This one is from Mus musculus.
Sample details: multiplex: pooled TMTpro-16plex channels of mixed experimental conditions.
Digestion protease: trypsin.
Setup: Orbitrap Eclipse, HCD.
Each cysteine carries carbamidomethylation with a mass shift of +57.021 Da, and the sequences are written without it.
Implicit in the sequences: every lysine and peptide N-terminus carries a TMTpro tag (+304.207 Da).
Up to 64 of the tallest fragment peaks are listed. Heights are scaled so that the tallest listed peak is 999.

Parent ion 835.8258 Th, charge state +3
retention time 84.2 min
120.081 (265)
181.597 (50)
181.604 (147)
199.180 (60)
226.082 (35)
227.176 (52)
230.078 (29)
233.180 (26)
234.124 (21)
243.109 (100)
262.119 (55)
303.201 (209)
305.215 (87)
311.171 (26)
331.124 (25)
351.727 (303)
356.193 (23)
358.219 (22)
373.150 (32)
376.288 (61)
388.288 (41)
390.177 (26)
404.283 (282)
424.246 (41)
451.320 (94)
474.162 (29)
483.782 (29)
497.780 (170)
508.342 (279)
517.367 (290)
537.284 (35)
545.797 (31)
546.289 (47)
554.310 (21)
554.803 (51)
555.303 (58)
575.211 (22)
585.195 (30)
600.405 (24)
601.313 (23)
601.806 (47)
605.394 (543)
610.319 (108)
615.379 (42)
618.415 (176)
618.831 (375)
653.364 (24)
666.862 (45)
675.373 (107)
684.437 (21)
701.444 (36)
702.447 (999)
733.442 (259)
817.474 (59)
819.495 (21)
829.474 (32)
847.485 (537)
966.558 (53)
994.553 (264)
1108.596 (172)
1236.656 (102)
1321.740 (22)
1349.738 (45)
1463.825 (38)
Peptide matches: {"VLTDNFNQLLLLDPPGK": "99%"}
PTMs: only the fixed ones
Chemical formula: C103[13C]14H191N23[15N]4O32
Calculated monoisotopic mass: 2504.4500 Da
Error: +2.2 ppm
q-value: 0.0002
Protein match: Plexin-B2 (Plxnb2, B2RXS4)
Species: Mus musculus
Specificity: one end was not made by the enzyme
Residues whose order the peaks leave open: none
Peak identities: 120.081 = F immonium, 199.180 = internal LL-CO, 227.176 = internal LL, 230.078 = internal DN, 234.124 = internal NF-CO, 243.109 = internal NQ, 262.119 = internal NF, 303.201 = y3++, 305.215 = cleaved tag, 331.124 = internal TDN, 351.727 = y4++, 356.193 = internal NQL, 376.288 = a1+, 390.177 = internal FNQ, 404.283 = b1+, 451.320 = y1+, 508.342 = y2+, 517.367 = b2+, 600.405 = b3-H2O+, 605.394 = y3+, 618.415 = b3+, 684.437 = y4-H2O+, 702.447 = y4+, 733.442 = b4+, 817.474 = y5+, 819.495 = a5+, 829.474 = b5-H2O+, 847.485 = b5+, 966.558 = a6+, 994.553 = b6+, 1108.596 = b7+, 1236.656 = b8+, 1321.740 = a9+, 1349.738 = b9+